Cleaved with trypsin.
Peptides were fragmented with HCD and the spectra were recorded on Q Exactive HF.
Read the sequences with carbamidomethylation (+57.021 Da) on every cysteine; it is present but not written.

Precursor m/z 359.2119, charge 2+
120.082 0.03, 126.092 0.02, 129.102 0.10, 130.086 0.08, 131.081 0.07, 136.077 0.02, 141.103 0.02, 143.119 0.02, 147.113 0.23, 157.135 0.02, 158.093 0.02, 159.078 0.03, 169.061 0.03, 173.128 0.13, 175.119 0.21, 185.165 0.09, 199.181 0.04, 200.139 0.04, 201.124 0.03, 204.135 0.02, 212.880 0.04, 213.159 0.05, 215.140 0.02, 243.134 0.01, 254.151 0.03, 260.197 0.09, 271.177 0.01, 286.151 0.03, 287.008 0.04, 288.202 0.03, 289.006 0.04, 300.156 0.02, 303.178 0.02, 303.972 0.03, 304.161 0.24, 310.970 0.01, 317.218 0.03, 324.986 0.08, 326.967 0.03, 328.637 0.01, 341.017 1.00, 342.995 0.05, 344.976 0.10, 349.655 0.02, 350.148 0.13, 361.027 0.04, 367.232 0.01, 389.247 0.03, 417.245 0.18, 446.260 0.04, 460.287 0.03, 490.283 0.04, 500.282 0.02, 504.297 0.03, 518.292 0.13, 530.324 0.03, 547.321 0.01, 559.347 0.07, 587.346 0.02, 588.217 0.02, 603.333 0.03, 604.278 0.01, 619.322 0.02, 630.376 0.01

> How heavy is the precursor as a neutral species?
It comes to 716.409 Da, via (m/z − 1.00728) × 2.

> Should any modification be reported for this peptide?
Negative.

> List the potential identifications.
* SAIEGIK [good]
* SALEGLK [speculative]
These differ only by I and L, which have the same mass.

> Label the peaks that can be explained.
y1-H2O at 129.102 | y1-NH3 at 130.086 | a2 at 131.081 | y1 at 147.113 | b2 at 159.078 | b3-H2O at 254.151 | y2 at 260.197 | y3 at 317.218 | y4 at 446.260 | y5 at 559.347 | y6 at 630.376

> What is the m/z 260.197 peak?
m/z 260.197 is due to y2, that is, the last 2 residues (IK), charge 1+.

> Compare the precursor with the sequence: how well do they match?
Compared with the calculated m/z (359.2107), the error amounts to +3.3 ppm.